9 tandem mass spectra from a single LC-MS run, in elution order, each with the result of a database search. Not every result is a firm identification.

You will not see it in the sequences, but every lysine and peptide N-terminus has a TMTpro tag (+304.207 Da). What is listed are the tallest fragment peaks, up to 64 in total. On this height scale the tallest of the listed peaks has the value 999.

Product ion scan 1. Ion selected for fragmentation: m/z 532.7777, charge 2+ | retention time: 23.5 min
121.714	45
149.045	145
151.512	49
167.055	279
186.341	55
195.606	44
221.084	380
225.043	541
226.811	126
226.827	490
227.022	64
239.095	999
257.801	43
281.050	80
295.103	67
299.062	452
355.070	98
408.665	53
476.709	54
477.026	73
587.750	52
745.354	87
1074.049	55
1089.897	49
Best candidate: no reliable match

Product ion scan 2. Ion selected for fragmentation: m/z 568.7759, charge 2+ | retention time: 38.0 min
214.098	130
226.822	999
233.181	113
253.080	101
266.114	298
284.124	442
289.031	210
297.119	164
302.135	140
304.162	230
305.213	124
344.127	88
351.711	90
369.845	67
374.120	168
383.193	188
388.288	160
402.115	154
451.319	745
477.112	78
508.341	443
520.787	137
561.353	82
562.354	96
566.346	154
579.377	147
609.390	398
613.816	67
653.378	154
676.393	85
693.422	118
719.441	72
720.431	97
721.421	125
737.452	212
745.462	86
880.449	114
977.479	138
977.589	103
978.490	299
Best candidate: not identified

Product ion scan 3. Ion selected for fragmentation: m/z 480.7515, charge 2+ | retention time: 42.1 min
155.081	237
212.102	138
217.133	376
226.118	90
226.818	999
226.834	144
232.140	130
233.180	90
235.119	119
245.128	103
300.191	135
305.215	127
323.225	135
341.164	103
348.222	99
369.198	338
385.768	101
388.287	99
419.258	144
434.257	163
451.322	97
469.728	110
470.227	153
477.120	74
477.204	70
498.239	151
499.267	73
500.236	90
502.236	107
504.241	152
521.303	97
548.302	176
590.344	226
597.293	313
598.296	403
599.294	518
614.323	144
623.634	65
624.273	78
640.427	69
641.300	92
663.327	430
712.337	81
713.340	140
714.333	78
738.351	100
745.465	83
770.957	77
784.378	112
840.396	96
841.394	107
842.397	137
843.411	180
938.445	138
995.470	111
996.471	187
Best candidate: no confident match

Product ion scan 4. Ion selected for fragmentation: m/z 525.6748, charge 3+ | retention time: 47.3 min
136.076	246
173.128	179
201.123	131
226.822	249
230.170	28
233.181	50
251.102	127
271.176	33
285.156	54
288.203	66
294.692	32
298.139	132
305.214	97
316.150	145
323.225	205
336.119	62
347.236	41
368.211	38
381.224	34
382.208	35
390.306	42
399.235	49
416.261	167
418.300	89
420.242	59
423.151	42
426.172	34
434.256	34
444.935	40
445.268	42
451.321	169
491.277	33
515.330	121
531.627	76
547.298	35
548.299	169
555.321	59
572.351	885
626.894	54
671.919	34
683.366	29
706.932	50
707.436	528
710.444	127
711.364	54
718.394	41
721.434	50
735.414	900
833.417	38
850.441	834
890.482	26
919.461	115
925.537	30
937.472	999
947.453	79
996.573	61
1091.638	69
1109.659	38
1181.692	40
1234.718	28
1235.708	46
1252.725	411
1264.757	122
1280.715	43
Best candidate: not identified

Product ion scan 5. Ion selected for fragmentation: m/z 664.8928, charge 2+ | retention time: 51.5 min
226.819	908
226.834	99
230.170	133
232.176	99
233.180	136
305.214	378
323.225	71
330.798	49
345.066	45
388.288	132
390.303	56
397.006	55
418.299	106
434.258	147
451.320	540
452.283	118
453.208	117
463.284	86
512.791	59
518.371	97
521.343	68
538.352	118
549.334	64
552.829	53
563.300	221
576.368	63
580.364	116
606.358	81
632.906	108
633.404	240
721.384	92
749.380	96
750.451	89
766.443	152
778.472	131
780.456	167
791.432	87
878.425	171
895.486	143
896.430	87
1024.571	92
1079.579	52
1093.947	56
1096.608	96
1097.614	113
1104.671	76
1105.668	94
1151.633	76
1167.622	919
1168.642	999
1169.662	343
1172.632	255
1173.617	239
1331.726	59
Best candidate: none found

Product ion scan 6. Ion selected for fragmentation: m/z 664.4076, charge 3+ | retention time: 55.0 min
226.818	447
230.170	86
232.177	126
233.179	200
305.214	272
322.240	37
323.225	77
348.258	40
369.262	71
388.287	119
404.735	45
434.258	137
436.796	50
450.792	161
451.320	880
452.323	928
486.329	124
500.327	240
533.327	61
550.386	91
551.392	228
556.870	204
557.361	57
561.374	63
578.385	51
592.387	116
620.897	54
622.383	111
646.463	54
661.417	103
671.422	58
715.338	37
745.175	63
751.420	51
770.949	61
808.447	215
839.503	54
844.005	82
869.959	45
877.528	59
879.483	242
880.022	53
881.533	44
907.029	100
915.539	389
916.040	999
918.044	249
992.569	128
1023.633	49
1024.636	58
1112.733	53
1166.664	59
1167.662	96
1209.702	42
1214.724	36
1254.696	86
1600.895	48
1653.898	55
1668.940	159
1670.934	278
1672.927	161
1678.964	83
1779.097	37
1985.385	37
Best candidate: ELFGQKGTAK [very weak]
Assigned peaks: whole tag at 305.214 | b_1 at 434.258 | y_1 at 451.320 | y_5++ at 556.870 | y_6++ at 620.897 | b_4 at 751.420 | b_9++ at 770.949 | b_5 at 879.483 | y_5 at 1112.733

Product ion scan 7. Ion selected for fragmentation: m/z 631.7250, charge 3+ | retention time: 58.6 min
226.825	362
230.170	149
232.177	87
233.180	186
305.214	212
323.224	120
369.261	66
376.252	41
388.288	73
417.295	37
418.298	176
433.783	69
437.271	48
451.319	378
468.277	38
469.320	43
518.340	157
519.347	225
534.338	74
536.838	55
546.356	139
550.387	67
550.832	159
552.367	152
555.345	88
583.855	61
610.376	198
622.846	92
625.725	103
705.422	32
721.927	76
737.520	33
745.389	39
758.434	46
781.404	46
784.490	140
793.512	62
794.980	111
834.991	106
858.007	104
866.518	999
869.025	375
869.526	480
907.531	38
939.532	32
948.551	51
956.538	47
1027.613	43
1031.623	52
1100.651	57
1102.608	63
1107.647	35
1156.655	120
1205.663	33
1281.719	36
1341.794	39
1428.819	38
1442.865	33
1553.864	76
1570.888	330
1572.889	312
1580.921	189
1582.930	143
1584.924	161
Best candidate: KEFSLQTK [weak]
Assigned peaks: whole tag at 305.214 | b_1++ at 369.261 | b_2++ at 433.783 | y_1 at 451.319 | b_4++ at 550.832 | y_2 at 552.367 | prec-H2O+++ at 625.725 | b_7++ at 721.927 | b_1 at 737.520 | y_4 at 793.512 | y_6 at 1027.613 | b_4 at 1100.651 | y_7 at 1156.655 | b_6 at 1341.794 | b_7 at 1442.865

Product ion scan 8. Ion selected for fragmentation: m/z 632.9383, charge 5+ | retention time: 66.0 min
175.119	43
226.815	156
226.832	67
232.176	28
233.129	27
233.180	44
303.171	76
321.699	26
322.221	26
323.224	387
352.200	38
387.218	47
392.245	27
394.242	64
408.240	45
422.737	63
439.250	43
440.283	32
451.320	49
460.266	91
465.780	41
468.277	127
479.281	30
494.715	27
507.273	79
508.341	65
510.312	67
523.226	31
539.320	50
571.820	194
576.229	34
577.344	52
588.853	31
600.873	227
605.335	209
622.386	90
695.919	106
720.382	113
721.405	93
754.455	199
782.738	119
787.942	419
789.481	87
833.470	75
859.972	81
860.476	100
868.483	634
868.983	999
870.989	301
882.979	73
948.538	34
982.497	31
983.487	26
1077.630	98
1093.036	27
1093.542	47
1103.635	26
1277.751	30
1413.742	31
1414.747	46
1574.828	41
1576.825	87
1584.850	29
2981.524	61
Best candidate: not identified

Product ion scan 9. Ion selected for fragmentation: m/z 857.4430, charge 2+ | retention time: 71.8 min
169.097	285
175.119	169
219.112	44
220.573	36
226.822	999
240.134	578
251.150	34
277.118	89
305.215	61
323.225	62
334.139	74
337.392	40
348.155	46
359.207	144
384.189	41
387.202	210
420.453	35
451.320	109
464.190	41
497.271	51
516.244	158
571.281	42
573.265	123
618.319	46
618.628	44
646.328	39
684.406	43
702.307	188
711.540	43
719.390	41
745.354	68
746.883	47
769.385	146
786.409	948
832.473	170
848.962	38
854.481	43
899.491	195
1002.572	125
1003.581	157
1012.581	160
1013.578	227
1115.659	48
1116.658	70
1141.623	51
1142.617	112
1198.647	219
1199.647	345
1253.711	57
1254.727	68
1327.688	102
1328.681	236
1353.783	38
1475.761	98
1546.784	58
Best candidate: no reliable match

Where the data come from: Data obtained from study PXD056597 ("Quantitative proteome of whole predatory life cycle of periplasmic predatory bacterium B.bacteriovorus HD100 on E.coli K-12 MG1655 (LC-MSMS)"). Organism: Bdellovibrio bacteriovorus HD100. The study measures the proteome of the predatory bacterium Bdellovibrio bacteriovorus HD100 across its whole predatory life cycle on Escherichia coli K-12 MG1655 prey, sampling from 15 min to 7 h after mixing, plus attack-phase predator and prey-only controls. Each biological replicate (five in total) was TMTpro 18-plex labelled with a pooled reference, then fractionated at high pH before LC-MS/MS. Recorded for this sample: strain: HD100 and K-12 MG1655; material: cell pellet; genotype: wild type; medium: Ca/HEPES buffer. Peptides were produced with trypsin as the protease. The measurements were made on Orbitrap Fusion Lumos.